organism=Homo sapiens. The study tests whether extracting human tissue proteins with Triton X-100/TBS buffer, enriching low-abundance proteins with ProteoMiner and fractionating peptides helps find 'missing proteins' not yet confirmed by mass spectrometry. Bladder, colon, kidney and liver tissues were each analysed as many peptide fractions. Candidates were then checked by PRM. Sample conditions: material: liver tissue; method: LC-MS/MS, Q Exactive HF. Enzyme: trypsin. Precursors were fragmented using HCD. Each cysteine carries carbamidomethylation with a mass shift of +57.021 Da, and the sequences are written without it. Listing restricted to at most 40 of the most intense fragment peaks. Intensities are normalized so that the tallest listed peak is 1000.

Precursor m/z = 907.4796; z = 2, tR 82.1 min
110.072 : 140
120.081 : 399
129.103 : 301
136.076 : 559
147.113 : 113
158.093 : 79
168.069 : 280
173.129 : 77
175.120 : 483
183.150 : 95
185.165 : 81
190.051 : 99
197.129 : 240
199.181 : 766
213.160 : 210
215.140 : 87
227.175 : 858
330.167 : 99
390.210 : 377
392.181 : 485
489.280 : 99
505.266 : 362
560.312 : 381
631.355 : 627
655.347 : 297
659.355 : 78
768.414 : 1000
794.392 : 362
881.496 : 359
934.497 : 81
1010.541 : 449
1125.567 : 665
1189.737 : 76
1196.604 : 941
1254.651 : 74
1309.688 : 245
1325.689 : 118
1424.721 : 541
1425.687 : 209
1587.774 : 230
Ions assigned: {"imm(H)": 110.072, "imm(Y)": 136.076, "y1-NH3": 158.093, "y1": 175.120, "a2": 199.181, "b2": 227.175, "y4": 390.210, "int(LYD)": 392.181, "y5": 489.280, "b4": 505.266, "y6": 560.312, "y7": 631.355, "y13(2+)": 655.347, "y8": 768.414, "y15(2+)": 794.392, "y9": 881.496, "y10": 1010.541, "y11": 1125.567, "y12": 1196.604, "b11": 1254.651, "y13": 1309.688, "b12": 1325.689, "y15": 1587.774}
Interpretation: LLYDLADQ[+0.9840]LHAAVGASR
Probability correct: 99%
Modified residues: deamidation on Q8; Elemental formula: C80H128N22O26; Theoretical neutral mass: 1812.9370 Da; Backbone bonds with an ion: 12 of 16; Protein: Electron transfer flavoprotein subunit alpha, mitochondrial (ETFA, P13804); Observed mass: 1812.945 Da; Residues the ladder does not order: Y3-D4, G14-S16